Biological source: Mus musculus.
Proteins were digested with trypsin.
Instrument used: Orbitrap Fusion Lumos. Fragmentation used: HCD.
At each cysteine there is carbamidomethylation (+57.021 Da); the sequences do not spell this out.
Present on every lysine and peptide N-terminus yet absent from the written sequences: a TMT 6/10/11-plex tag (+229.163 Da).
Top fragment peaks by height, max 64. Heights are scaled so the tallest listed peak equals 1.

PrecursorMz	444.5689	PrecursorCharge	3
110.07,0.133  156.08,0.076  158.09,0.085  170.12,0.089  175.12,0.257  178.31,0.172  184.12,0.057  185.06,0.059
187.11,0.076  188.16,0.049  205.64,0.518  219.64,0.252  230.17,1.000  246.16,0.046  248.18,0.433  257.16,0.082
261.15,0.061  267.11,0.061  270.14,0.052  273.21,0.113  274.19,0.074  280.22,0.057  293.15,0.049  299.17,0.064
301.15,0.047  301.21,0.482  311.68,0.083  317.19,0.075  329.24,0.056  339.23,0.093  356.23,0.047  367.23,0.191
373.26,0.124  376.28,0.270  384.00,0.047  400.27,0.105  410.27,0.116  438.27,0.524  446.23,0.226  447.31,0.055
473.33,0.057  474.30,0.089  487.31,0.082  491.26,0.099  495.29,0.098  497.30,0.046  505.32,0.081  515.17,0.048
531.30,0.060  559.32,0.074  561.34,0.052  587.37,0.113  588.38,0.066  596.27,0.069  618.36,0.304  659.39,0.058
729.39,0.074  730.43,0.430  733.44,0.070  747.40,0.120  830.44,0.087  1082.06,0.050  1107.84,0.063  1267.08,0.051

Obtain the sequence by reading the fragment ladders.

For the precursor at m/z 444.5689 in charge state 3+, the neutral mass is 1330.685 Da.

With water plus a proton (19.018) as the starting point, the y ladder from the C-terminus reads:
y1 175.12: +156.10 = R
y2 274.19: +99.07 = V
y3 373.26: +99.07 = V
y4 474.30: +101.04 = T
y5 561.34: +87.04 = S
y6 618.36: +57.02 = G
y7 747.40: +129.04 = E
Going from the last y ion to the whole peptide (MH+): 584.29 = an open gap

Beginning at a proton (1.007), read the b ions from the N-terminus:
b1 301.21: +300.20 = A with the terminal +229.16
b2 438.27: +137.06 = H

Across the two ladders, b 438.27 to the complement of y 747.40: 147.03 = M(+15.99)

Calculated mass 1330.687 Da; matched peptide AHM(+15.99)EGSTVVR.

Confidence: 99%
Matched peaks: H immonium at 110.07, y1-17 at 158.09, y1 at 175.12, b2(2+) at 219.64, intact tag at 230.17, y2-17 at 257.16, a1 at 273.21, y2 at 274.19, b3(2+) at 293.15, b1 at 301.21, y3-17 at 356.23, y3 at 373.26, a2 at 410.27, b2 at 438.27, y4 at 474.30, y5 at 561.34, y6 at 618.36, y7-18 at 729.39, y7 at 747.40, y8-64 at 830.44